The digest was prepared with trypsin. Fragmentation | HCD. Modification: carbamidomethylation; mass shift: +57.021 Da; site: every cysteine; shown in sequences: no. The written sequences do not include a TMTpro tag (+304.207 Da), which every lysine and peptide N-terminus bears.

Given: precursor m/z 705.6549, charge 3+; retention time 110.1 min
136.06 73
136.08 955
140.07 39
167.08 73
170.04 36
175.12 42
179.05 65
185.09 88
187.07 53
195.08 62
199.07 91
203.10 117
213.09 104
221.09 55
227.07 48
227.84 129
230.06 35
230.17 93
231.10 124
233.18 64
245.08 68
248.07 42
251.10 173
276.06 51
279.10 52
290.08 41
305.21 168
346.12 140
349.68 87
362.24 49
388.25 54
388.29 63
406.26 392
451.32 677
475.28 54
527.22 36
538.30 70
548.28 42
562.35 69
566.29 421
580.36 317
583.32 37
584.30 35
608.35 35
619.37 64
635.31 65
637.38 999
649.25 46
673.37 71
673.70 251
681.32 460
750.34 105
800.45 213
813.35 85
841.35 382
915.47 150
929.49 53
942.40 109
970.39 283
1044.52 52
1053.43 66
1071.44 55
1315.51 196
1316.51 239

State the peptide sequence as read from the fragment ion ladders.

The precursor m/z of 705.6549 at charge 3+ translates to a neutral mass of 2113.943 Da.

The y-ion series, read from the C-terminus, with a start of 19.018 (water plus a proton):
y1 451.32: +432.30 = K(+304.21)
y2 580.36: +129.04 = E
y3 637.38: +57.02 = G
y4 800.45: +163.07 = Y
y5 915.47: +115.02 = D
y6 1044.52: +129.05 = E
MH+ exceeds the last y ion by 1070.43, corresponding to an unresolved gap

For the b series, read from the N-terminus and start from a proton (1.007):
b1 406.26: +405.25 = T with the terminal +304.21
b2 566.29: +160.03 = C(+57.02)
b3 681.32: +115.03 = perhaps D
b4 841.35: +160.03 = C(+57.02)
b5 970.39: +129.04 = E
b6 1071.44: +101.05 = T
b8 1315.51: +244.07 = possibly D + E, or M(+15.99) + P

Combined: TC[115.03 Da]CETEDYGEK. These steps give only the mass of each gap.

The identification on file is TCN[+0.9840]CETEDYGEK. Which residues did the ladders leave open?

N[+0.9840] weighs 115.027, for the gap of 115.03.
Whole peptide: calculated 2113.943 Da, measured 2113.943.

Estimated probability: 0.99
Explained peaks: 136.08 Imm-Y, 187.07 int(GE), 203.10 int(ET-CO), 213.09 int(ET-H2O), 221.09 int(YG), 227.07 int(ED-H2O), 231.10 int(ET), 245.08 int(ED), 248.07 int(CN[+0.9840]-CO), 251.10 int(DY-CO), 276.06 int(CN[+0.9840]), 279.10 int(DY), 290.08 int(CE), 305.21 whole tag, 346.12 int(TED), 406.26 b1, 451.32 y1, 538.30 a2, 548.28 b2-H2O, 562.35 y2-H2O, 566.29 b2, 580.36 y2, 619.37 y3-H2O, 637.38 y3, 681.32 b3, 800.45 y4, 813.35 a4, 841.35 b4, 915.47 y5, 942.40 a5, 970.39 b5, 1044.52 y6, 1053.43 b6-H2O, 1071.44 b6, 1315.51 b8, 1316.51 b8 13C